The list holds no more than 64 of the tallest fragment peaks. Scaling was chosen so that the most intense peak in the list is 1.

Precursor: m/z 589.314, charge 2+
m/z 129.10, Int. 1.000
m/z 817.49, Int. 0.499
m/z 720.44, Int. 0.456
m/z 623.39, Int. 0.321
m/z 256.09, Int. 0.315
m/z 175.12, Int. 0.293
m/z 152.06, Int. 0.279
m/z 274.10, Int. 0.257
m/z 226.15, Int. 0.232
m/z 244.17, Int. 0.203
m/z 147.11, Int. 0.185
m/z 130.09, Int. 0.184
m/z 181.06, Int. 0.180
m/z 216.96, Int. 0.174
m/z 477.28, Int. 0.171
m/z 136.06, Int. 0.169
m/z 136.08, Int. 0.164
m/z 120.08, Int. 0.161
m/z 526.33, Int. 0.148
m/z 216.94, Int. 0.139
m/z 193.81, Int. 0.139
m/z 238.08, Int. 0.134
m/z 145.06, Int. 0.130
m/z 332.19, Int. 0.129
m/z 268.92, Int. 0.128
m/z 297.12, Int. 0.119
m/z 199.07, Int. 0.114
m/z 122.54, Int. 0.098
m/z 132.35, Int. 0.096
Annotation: 147.11 y1 +K, 244.17 y2 +P, 526.33 y5 +GPK, 623.39 y6 +P, 720.44 y7 +P, 817.49 y8 +P, 274.10 b3 +(ac)-SSG, 129.10 y1-H2O, 130.09 y1-NH3, 226.15 y2-H2O, 199.07 b2-H2O, 256.09 b3-H2O, 145.06 internal SG, 477.28 internal PPGPK
Proposed peptide: (ac)-SSGSPPPGPKPK [confident, 99%]
Intensity explained: 64% | Backbone bonds with an ion: 7 of 11 | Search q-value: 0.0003 | Precursor neutral mass: 1176.613 Da | Order not shown by the fragments: S1-G3, G8-K10

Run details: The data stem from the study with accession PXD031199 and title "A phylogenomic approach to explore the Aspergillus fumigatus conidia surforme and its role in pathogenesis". The protease here was trypsin. Measurements were performed with Q Exactive HF as the instrument.